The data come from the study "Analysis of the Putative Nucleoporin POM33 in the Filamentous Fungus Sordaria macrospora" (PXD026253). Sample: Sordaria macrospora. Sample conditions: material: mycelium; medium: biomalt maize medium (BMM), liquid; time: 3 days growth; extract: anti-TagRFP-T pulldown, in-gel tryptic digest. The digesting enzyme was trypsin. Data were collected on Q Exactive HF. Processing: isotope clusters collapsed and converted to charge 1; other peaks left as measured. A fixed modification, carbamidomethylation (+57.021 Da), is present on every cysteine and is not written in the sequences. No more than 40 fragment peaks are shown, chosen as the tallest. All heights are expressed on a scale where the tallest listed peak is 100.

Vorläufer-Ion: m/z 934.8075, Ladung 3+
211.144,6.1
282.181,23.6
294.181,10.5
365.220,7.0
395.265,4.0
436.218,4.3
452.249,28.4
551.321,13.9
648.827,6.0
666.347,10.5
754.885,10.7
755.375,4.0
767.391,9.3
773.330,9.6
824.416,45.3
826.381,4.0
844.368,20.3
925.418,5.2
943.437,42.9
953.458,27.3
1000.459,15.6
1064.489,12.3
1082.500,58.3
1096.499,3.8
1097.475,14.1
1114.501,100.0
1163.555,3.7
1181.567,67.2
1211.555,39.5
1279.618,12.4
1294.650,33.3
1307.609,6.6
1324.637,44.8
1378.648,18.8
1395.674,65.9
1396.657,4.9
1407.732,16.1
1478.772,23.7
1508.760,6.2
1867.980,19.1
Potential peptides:
1) ES(+27.99)GEKDVAVGNPIAILVEEGTDVSAFK (0.50)
2) (+27.99)-ESGEKDVAVGNPIAILVEEGTDVSAFK (0.15)
Same sequence; the site is what is uncertain.
Observed mass: 2801.401 Da
Ions assigned, assuming the first:
1114.50,b11
1181.57,y11
1395.67,b14
1082.50,y10
824.42,y8
1324.64,b13
943.44,b9
1211.56,b12
1294.65,y12
452.25,y4
953.46,y9
1478.77,y14
282.18,PIA internal
844.37,b8
1378.65,b14-NH3
1407.73,y13
1000.46,b10
1097.48,b11-NH3
551.32,y5
1064.49,y10-H2O
754.89,b15^2
666.35,y6
294.18,y2
773.33,b7
767.39,y7
365.22,y3
1307.61,b13-NH3
1508.76,b15
211.14,PI internal
925.42,b9-H2O
395.27,PIAI internal
1096.50,b11-H2O
1163.56,y11-H2O